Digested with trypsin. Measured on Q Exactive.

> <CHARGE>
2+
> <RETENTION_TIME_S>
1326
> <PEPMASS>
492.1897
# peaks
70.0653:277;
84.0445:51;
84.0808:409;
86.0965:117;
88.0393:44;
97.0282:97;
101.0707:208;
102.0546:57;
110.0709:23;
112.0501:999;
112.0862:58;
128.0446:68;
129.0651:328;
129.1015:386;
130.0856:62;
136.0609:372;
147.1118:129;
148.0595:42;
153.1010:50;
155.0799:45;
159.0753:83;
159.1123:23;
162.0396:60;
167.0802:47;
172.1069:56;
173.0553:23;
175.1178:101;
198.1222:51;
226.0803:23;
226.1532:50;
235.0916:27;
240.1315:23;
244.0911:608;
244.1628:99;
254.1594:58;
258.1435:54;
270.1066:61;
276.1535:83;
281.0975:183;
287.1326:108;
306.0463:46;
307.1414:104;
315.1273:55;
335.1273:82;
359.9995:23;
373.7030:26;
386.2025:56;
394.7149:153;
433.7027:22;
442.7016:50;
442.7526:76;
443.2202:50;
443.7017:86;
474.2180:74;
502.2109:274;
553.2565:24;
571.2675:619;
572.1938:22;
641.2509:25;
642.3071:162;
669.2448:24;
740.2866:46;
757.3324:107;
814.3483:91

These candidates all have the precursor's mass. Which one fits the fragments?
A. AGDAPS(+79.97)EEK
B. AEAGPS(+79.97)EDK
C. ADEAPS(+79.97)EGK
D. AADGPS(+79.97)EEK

It's A: AGDAPS(+79.97)EEK. The b and y ions that match come to 9 for A, 1 for B, 1 for C and 6 for D.

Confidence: firm
Annotated peaks:
147.1118: y1
276.1535: y2
572.1938: y4
669.2448: y5
335.1273: y5^2
740.2866: y6
129.0651: b2
244.0911: b3
315.1273: b4
129.1015: y1-H2O
130.0856: y1-NH3
258.1435: y2-H2O
474.2180: y4-H3PO4
571.2675: y5-H3PO4
642.3071: y6-H3PO4
757.3324: y7-H3PO4
814.3483: y8-H3PO4
226.0803: b3-H2O
101.0707: a2
287.1326: a4
70.0653: P immonium
84.0445: E-H2O immonium
84.0808: K-NH3 immonium
88.0393: D immonium
102.0546: E immonium